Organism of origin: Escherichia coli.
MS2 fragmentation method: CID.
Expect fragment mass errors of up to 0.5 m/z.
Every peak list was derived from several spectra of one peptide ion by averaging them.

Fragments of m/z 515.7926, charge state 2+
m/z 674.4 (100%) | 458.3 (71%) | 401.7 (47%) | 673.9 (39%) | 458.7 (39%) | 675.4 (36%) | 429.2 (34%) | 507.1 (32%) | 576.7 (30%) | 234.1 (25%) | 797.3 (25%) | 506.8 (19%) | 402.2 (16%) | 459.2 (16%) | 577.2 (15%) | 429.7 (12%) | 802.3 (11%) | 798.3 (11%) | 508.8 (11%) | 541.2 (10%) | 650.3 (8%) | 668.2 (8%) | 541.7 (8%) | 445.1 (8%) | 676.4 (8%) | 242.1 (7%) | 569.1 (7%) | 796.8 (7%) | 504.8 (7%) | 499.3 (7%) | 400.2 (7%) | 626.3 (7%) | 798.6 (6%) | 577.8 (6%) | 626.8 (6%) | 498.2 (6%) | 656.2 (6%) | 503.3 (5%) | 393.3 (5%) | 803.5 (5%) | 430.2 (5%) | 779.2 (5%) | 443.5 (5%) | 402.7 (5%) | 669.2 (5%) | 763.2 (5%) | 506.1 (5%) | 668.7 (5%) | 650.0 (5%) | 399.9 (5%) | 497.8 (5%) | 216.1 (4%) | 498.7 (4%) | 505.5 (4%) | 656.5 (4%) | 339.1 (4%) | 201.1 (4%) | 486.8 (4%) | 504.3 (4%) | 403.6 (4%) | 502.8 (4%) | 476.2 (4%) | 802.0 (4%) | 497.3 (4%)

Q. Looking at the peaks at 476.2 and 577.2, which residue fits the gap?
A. The spacing of 101.0 matches threonine (T), whose residue mass is 101.0.

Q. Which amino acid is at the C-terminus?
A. The residue is lysine (K).

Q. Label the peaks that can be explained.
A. y2 +SK at 234.1, y4 +LE at 476.2, y5 +T at 577.2, y6 +P at 674.4, y7 +K at 802.3, y7^2 at 401.7, y8^2 +L at 458.3, b6 at 668.2, b7 +E at 797.3, y2-18 at 216.1, y6-18 at 656.2, b3-18 at 339.1, b6-18 at 650.3, a2 at 201.1, p-18^2 at 507.1, y6 13C at 675.4, b7 13C at 798.3

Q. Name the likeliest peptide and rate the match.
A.
- DLKPTLESK | firm, 99%

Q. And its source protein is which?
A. tRNA uridine 5-carboxymethylaminomethyl modification enzyme MnmG (mnmG, P0A6U3), residues 352 to 360.

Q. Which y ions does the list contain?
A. y2, y4, y5, y6, y7 and y8.

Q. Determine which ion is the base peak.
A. The peak at m/z 674.4 is the ion y6, which here means the last 6 residues (PTLESK), charge 1+.

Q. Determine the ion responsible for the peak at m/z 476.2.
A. The signal at m/z 476.2 corresponds to y4, namely the last 4 residues (LESK), charge 1+.